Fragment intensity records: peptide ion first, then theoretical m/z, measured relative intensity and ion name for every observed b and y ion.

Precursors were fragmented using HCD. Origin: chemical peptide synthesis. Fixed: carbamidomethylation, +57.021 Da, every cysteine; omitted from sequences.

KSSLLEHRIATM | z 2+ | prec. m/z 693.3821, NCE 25
150.058 50 y1
216.134 150 b2
251.106 110 y2
303.166 40 b3
416.250 160 b4
435.227 40 y4
476.272 190 b8^2
529.334 210 b5
532.814 340 b9^2
542.303 70 y9^2
568.333 969 b10^2
585.819 529 y10^2
591.328 260 y5
618.857 699 b11^2
629.335 999 y11^2
658.377 330 b6
728.387 799 y6
795.436 130 b7
857.430 639 y7
951.537 80 b8
970.514 559 y8
1064.621 40 b9
1083.598 190 y9
1170.630 270 y10
1257.662 340 y11

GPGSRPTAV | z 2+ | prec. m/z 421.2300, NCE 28
118.086 160 y1
155.081 180 b2
189.123 80 y2
212.103 40 b3
327.172 30 b7^2
362.690 140 b8^2
387.224 50 y4
392.719 470 y8^2
455.236 80 b5
543.325 50 y5
552.289 20 b6
630.357 110 y6
653.337 100 b7
687.378 999 y7
724.374 280 b8

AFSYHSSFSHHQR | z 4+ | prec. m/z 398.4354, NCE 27
175.119 100 y1
219.113 90 b2
220.622 200 y3^2
289.151 150 y4^2
303.178 180 y2
332.667 40 y5^2
374.844 999 y9^3
406.202 70 y6^2
429.199 210 y10^3
440.236 410 y3
449.718 130 y7^2
458.210 899 y11^3
493.234 719 y8^2
507.232 450 y12^3
561.763 649 y9^2
577.295 100 y4
643.295 120 y10^2
664.327 110 y5
686.811 110 y11^2
811.396 30 y6
898.428 110 y7
985.460 140 y8

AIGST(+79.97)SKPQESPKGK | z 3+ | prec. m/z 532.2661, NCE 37
147.113 40 y1
185.128 190 b2
204.134 210 y2
242.150 50 b3
332.229 40 y3
429.282 220 y4
435.738 130 y8^2
499.785 50 y9^2
516.314 120 y5
543.301 110 y10^2
645.357 80 y6
705.835 120 y13^2
773.415 40 y7
870.468 999 y8
998.563 50 y9
1085.595 90 y10

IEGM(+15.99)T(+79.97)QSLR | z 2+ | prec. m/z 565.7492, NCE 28
175.119 230 y1
243.134 779 b2
288.203 110 y2
300.155 100 b3
375.235 350 y3
416.175 60 y6^2
444.686 400 y7^2
447.191 70 b4
503.294 170 y4
509.207 380 y8^2
684.308 50 y5
831.343 50 y6
888.365 999 y7
1017.407 120 y8

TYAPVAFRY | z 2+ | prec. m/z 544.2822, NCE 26
182.081 30 y1
265.118 579 b2
336.155 240 b3
376.708 519 y6^2
412.227 250 y7^2
485.251 40 y3
556.288 150 y4
655.356 100 y5
752.409 999 y6
823.446 599 y7
986.509 10 y8

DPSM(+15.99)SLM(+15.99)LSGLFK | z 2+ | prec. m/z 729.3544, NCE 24
147.113 270 y1
213.087 180 b2
294.181 569 y2
300.119 280 b3
407.265 90 y3
447.154 350 b4
464.287 340 y4
534.186 190 b5
551.319 450 y5
579.799 140 y10^2
623.315 639 y11^2
647.271 220 b6
664.403 350 y6
671.841 909 y12^2
794.306 190 b7
811.438 480 y7
907.390 210 b8
924.522 350 y8
994.422 130 b9
1011.554 999 y9
1051.443 80 b10
1158.590 290 y10
1164.527 270 b11
1245.622 330 y11
1311.596 110 b12